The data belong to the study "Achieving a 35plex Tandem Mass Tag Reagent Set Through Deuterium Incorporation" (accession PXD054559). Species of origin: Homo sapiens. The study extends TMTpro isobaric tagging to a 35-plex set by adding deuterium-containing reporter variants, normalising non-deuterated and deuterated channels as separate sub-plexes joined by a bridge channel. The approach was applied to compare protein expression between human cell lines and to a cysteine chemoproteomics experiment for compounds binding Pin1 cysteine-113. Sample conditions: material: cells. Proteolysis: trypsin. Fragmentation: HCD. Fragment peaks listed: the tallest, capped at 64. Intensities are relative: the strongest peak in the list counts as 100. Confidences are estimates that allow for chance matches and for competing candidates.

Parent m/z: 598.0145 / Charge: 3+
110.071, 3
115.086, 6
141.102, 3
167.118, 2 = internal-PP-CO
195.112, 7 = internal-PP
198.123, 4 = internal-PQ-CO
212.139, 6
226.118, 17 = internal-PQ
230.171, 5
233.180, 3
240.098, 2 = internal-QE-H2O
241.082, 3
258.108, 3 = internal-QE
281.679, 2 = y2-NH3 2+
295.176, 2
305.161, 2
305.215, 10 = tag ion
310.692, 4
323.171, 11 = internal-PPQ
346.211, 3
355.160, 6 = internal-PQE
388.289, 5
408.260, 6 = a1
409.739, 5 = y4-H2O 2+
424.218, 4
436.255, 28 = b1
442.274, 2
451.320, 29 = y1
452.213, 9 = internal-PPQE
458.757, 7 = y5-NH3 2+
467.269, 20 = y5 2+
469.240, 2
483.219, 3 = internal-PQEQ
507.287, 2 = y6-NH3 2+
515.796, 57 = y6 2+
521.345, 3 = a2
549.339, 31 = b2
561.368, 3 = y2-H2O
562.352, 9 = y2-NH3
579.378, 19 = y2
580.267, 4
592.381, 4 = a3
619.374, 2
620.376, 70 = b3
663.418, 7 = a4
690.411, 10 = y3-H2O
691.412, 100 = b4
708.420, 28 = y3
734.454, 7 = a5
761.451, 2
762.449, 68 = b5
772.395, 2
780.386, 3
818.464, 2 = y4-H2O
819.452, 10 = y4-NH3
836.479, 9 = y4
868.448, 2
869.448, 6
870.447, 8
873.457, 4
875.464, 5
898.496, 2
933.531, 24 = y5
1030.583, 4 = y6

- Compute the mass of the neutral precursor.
  1791.022 Da, which is the difference m/z − 1.00728 multiplied by 3.

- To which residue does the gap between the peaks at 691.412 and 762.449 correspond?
  Here the gap is 71.037, a match for alanine (A) with its residue mass of 71.037.

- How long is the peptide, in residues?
  11 residues in total.

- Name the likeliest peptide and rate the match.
  #1 [TMTpro]-MLAAAPPQEQK[TMTpro] (99%)